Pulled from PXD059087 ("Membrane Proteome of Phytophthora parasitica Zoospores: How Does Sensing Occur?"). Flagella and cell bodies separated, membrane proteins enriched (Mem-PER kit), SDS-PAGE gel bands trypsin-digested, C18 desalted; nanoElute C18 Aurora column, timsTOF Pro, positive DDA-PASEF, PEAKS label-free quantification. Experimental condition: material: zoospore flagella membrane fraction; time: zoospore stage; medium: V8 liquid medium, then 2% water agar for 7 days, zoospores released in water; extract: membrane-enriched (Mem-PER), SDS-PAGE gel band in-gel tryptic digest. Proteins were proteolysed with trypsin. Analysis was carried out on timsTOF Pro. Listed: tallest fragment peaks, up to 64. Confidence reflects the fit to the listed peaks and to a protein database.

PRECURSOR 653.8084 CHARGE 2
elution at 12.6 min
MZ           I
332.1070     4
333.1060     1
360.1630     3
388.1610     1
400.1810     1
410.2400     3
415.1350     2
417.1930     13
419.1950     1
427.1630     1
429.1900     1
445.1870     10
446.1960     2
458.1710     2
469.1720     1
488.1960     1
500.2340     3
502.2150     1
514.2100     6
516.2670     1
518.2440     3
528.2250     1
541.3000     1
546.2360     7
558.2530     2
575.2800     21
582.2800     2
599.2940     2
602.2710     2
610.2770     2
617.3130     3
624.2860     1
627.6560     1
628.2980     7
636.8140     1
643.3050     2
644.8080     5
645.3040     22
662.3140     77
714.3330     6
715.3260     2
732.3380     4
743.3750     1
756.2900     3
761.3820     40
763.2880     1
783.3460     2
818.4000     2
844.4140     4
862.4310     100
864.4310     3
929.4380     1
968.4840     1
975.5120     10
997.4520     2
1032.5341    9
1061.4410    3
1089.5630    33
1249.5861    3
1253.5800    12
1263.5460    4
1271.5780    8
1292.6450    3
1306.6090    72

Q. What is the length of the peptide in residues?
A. Peptide length = 13 residues.

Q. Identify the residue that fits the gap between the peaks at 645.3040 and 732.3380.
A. The peaks are 87.0340 apart, matching serine (S) with residue mass 87.0320.

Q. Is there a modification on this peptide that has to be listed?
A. Yes, carbamidomethylation on C2.

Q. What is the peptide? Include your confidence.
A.
- GC[Carbamidomethyl]GGITVSPTSDR | 0.99

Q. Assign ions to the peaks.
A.
| m/z | ion |
|---|---|
| 575.2800 | y5 |
| 662.3140 | y6 |
| 761.3820 | y7 |
| 862.4310 | y8 |
| 975.5120 | y9 |
| 1032.5341 | y10 |
| 1089.5630 | y11 |
| 1249.5861 | y12 |
| 332.1070 | b4 |
| 445.1870 | b5 |
| 546.2360 | b6 |
| 645.3040 | b7 |
| 732.3380 | b8 |
| 558.2530 | y5-NH3 |
| 743.3750 | y7-H2O |
| 844.4140 | y8-H2O |
| 528.2250 | b6-H2O |
| 714.3330 | b8-H2O |
| 417.1930 | a5 |
| 518.2440 | a6 |
| 617.3130 | a7 |
| 644.8080 | precursor-H2O^2 |
| 1306.6090 | precursor |

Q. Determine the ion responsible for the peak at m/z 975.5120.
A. It is y9 at m/z 975.5120: the last 9 residues (ITVSPTSDR), charge 1+.

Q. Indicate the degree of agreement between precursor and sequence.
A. Using the theoretical m/z of 653.8064, one obtains an error of +3.0 ppm.

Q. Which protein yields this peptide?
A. SMP-30/Gluconolactonase/LRE-like region domain-containing protein (L916_07903, W2J3P6), residues 480 to 492; number of other genes with the same peptide: 4.